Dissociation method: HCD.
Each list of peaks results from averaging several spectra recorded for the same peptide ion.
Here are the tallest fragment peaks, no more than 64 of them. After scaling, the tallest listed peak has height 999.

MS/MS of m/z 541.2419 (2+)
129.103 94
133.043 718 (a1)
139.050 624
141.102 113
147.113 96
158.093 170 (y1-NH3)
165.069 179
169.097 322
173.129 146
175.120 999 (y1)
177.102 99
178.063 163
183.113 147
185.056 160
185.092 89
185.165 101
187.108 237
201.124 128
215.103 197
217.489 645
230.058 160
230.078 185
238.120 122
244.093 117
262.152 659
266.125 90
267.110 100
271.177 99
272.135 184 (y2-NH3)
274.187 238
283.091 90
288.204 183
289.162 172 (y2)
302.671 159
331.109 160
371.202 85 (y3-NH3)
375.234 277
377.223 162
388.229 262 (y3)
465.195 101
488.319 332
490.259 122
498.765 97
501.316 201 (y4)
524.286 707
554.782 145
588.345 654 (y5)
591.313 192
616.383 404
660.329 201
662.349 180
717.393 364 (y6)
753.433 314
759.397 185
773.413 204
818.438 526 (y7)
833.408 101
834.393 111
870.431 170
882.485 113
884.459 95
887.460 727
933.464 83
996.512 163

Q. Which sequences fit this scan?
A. C[+57.0215]CTESLVNR 0.99

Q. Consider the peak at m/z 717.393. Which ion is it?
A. At m/z 717.393 the ion is y6, which denotes the last 6 residues (ESLVNR), charge 1+.

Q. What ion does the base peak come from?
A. The signal at m/z 175.120 is annotated y1: the last residue (R), charge 1+.

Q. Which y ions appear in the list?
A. y1, y2, y3, y4, y5, y6 and y7.